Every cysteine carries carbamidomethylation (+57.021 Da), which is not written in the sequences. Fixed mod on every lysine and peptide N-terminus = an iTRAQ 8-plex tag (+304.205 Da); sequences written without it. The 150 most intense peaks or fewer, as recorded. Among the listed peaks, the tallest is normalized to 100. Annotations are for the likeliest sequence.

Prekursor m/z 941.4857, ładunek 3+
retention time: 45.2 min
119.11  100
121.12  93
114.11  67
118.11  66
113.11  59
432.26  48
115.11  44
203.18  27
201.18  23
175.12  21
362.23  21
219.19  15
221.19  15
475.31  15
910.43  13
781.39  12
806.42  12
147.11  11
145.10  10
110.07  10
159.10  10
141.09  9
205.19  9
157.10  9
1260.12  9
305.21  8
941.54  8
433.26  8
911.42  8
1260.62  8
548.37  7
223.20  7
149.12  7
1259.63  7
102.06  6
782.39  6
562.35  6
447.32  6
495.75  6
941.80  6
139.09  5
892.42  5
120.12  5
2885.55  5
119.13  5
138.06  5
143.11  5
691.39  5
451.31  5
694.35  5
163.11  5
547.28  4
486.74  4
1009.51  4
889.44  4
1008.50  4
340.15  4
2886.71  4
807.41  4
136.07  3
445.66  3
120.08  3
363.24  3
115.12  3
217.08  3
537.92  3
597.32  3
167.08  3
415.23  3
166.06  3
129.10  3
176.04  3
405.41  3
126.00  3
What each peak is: y1 = 175.12, y4 = 432.26, y5 = 547.28, y6 = 694.35, y7 = 781.39, y8 = 910.43, b1 = 362.23, b2 = 475.31, b3 = 562.35, b4 = 691.39, b5 = 806.42, b7 = 1008.50, y4-NH3 = 415.23, y8-H2O = 892.42, b6-H2O = 889.44, b18-NH3++ = 1259.63, a2 = 447.32, E immonium = 102.06, whole tag = 305.21, reporter ion = 113.11, reporter ion = 114.11, reporter ion = 115.11, reporter ion = 115.12, reporter ion = 118.11, reporter ion = 119.11, reporter ion = 120.12, reporter ion = 121.12, b1 13C = 363.24, y4 13C = 433.26, y7 13C = 782.39, b7 13C = 1009.51, b18-NH3++ 13C = 1260.12, b18-NH3++ 13C2 = 1260.62
Plausible peptides:
1. GLSEDTTEETLKESFDGSIR, high
Calculated monoisotopic mass: 2821.4443 Da | Intensity explained: 71% | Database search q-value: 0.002

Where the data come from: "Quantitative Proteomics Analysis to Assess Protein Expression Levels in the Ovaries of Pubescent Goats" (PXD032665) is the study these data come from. Origin (species): Capra hircus. The sample: strain: Anhui white goat; material: ovary; itraq mix: prepubertal and pubertal ovaries. Peptides were produced with trypsin as the protease. Acquisition was done on Q Exactive HF.